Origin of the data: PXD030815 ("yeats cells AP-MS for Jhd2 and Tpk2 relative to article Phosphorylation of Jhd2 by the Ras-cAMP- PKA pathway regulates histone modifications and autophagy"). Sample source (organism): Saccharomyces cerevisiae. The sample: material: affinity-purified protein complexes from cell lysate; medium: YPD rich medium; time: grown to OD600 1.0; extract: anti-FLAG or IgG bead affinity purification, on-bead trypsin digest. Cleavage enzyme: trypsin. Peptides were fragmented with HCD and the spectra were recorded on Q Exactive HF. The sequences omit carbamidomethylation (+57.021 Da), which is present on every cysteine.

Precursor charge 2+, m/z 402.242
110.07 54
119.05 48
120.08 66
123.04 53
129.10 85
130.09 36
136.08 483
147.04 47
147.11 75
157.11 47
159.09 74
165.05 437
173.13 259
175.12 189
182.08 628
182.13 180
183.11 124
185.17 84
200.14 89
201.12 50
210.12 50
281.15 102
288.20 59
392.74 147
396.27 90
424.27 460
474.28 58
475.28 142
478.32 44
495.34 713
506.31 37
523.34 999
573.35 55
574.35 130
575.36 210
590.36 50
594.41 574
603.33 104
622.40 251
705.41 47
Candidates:
* RGPLVVY (prob. 95%)
Calculated monoisotopic mass: 802.4701 Da; Backbone bonds with an ion: 4 of 6; Termini: one end was not made by the enzyme; Order taken from the database: R1-G2, P3-L4
Peak labels: b5 (523.34); a5 (495.34); y1 (182.08); a6 (594.41); Imm-Y (136.08); b4 (424.27); b6 (622.40); y2 (281.15); a4 (396.27); y5 (590.36); b5-NH3 (506.31)